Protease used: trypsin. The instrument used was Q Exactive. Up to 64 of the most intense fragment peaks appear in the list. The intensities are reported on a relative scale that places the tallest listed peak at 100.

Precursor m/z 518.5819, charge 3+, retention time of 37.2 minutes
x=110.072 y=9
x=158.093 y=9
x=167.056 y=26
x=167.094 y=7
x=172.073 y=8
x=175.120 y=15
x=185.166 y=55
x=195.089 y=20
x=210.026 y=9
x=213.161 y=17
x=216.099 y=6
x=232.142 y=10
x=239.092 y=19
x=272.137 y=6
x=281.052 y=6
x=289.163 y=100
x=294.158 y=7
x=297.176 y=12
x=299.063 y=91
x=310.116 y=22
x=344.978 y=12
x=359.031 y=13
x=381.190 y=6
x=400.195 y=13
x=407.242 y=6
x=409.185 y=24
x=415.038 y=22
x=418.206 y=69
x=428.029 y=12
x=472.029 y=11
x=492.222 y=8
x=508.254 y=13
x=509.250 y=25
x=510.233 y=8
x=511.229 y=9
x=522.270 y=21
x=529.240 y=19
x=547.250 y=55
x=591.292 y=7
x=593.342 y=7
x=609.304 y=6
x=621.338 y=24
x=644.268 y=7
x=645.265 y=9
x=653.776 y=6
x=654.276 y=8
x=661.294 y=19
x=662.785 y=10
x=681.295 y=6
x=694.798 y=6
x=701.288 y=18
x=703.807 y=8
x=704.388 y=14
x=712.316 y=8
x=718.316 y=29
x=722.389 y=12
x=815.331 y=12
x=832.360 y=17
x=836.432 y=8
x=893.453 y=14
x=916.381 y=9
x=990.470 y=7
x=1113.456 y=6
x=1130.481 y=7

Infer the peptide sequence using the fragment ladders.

The precursor m/z of 518.5819 at charge 3+ translates to a neutral mass of 1552.724 Da.

y series, C-terminal residue first, counted from water plus a proton (19.018):
y1 175.120: +156.102 = R
y2 232.142: +57.022 = G
y3 289.163: +57.021 = G
y4 418.206: +129.043 = E
y5 547.250: +129.044 = E
y6 661.294: +114.044 = N
y7 718.316: +57.022 = G
y8 832.360: +114.044 = N
The gap from the last y ion to the whole peptide (MH+) is 721.37, which corresponds to a gap, left open

b series, N-terminal residue first, counted from a proton (1.007):
b2 213.161: +212.154 = possibly L/I + V
b4 407.242: +194.081 = possibly G + H
b5 522.270: +115.028 = D
b6 621.338: +99.068 = V
b7 722.389: +101.051 = T
b8 836.432: +114.043 = N
b9 893.453: +57.021 = G

Reading, N- to C-terminus: [gap 212.154][gap 194.081]DVTNGNEEGGR (unresolved stretches are given as masses).

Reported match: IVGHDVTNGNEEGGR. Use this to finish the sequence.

The gap of 212.154 is IV, calculated 212.152.
The gap of 194.081 is GH, calculated 194.080.
Its calculated mass is 1552.723 Da, and the precursor gives 1552.724.

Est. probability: 0.99
Fragment ions: 110.072 -> Imm-H, 158.093 -> y_1-17, 167.094 -> GH-28 internal, 172.073 -> NG internal, 175.120 -> y_1, 185.166 -> a_2, 195.089 -> GH internal, 213.161 -> b_2, 216.099 -> TN internal, 232.142 -> y_2, 272.137 -> y_3-17, 289.163 -> y_3, 294.158 -> VGH internal, 310.116 -> GHD internal, 400.195 -> y_4-18, 407.242 -> b_4, 409.185 -> VGHD internal, 418.206 -> y_4, 522.270 -> b_5, 529.240 -> y_5-18, 547.250 -> y_5, 593.342 -> a_6, 621.338 -> b_6, 644.268 -> y_6-17, 661.294 -> y_6, 662.785 -> y_13-17^2, 701.288 -> y_7-17, 712.316 -> y_14-17^2, 718.316 -> y_7, 722.389 -> b_7, 815.331 -> y_8-17, 832.360 -> y_8, 836.432 -> b_8, 893.453 -> b_9, 916.381 -> y_9-17, 990.470 -> b_10-17, 1130.481 -> y_11-17